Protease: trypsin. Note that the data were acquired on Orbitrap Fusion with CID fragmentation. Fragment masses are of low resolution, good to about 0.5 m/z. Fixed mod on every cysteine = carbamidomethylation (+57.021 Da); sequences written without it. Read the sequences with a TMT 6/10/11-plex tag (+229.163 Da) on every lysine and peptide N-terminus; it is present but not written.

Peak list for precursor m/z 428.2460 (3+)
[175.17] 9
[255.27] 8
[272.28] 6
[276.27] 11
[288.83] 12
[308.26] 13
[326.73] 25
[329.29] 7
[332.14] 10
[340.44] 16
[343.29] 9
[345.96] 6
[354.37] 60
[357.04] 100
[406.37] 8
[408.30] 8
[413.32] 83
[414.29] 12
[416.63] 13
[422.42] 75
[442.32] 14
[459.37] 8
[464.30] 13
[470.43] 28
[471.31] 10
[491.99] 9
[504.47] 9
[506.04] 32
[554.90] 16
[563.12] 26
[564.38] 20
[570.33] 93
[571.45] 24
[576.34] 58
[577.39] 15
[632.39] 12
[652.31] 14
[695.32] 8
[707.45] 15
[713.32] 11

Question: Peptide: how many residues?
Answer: The peptide has 8 residues.

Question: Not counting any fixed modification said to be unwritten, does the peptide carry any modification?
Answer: No, there is none to report.

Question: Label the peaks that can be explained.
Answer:
  175.17 y1 +R
  276.27 y2 +T
  413.32 y3 +H
  576.34 y4 +Y
  288.83 y4^2+
  713.32 y5 +H
  357.04 y5^2+
  329.29 b1 +V
  442.32 b2 +L
  570.33 b3 +Q
  707.45 b4 +H
  354.37 b4^2+
  504.47 b6^2+ +YH
  554.90 b7^2+ +T
  695.32 y5-H2O
  422.42 prec-H2O^3+
  571.45 b3 13C
  577.39 y4 13C

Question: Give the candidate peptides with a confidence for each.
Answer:
1. VLQHYHTR - very high

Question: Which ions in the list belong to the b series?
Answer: b1, b2, b3, b4, b6 and b7.

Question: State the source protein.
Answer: Narbonolide/10-deoxymethynolide synthase PikA1 (PAPYR_8948, A0ABQ8U9J5), residues 11486 to 11493.

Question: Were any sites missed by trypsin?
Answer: No, none.

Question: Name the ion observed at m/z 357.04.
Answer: The identity of the m/z 357.04 peak is y5^2+: the last 5 residues (HYHTR), charge 2+.